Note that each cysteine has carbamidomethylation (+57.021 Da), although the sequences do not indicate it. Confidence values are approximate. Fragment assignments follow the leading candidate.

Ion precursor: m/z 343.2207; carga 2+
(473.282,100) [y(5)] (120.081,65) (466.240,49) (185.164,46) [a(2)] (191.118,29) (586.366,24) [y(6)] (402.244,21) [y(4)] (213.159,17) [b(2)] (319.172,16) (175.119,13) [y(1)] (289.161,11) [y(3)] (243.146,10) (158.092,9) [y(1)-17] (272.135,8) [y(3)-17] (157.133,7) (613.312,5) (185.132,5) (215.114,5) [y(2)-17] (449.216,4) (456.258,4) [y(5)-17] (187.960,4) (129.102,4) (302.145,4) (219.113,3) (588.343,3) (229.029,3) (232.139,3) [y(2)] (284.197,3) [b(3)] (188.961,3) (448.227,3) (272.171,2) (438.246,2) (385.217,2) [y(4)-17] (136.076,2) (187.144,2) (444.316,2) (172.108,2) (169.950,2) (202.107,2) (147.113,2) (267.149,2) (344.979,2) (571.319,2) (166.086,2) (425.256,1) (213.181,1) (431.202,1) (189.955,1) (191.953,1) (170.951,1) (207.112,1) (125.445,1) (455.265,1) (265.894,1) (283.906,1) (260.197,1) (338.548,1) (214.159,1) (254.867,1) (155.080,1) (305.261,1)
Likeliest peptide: VLALGGR, 99%
Theoretical neutral mass: 684.4283 Da; Matched intensity: 50%; Taxon: Homo sapiens

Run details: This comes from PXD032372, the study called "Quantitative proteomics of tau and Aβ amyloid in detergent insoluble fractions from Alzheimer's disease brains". Material from Homo sapiens was analysed. The sample: material: frontal cortex; clinical group: Alzheimer's disease. For digestion, trypsin was used. Data were collected with HCD fragmentation on Orbitrap Eclipse.